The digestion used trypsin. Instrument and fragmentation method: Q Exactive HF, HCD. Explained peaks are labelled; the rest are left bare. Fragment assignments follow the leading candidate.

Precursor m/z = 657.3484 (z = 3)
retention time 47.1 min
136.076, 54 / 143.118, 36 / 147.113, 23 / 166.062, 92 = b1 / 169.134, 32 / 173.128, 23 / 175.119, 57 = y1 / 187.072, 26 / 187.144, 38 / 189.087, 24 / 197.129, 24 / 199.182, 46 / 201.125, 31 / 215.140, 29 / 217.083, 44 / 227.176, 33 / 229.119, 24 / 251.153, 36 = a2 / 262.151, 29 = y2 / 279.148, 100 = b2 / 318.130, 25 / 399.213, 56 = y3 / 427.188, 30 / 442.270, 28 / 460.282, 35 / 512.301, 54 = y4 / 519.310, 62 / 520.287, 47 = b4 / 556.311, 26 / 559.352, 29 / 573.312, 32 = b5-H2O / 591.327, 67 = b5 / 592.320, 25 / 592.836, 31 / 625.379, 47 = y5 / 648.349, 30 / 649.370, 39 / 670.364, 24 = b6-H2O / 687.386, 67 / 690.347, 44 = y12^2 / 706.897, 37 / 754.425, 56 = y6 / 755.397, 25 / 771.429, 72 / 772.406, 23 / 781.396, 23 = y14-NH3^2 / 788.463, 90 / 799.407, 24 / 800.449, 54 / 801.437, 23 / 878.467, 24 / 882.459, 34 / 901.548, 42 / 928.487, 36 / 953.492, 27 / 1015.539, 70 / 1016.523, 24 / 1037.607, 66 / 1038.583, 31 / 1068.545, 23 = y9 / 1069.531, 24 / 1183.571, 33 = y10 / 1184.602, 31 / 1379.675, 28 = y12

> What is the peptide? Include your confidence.
#1 [Formyl]-HLLQAPVDDAQEILHSR (confidence 0.90)

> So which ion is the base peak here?
mz=279.148; ion=b2; description=the first 2 residues (HL), charge 1+

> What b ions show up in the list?
b1, b2, b4 and b5.